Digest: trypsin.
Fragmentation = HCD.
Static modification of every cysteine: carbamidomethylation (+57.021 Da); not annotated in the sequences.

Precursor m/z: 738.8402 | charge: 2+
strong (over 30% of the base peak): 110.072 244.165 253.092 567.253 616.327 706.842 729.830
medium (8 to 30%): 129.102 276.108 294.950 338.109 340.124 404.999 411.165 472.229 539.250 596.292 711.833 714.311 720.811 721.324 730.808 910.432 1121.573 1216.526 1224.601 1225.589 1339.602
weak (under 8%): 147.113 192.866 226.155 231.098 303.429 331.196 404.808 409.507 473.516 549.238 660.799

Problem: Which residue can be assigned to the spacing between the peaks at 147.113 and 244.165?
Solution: Taking the difference yields 97.052, in agreement with proline (P), residue mass 97.053.

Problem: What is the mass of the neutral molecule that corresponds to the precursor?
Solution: Computed: 1475.666 Da. Method: (m/z − 1.00728) × 2.

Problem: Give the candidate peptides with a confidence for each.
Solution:
  HDSAGVFM[Oxidation]PSTSPK, probability 99%

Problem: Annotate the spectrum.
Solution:
253.092 b(2)
110.072 immonium H
244.165 y(2)
729.830 precursor-H2O^2
706.842 precursor-CH4SO^2
616.327 y(6)
567.253 b(6)
411.165 b(4)
1339.602 y(13)
1224.601 y(12)
910.432 y(8)
714.311 b(7)
129.102 y(1)-H2O
340.124 b(3)
147.113 y(1)
226.155 y(2)-H2O
331.196 y(3)
549.238 b(6)-H2O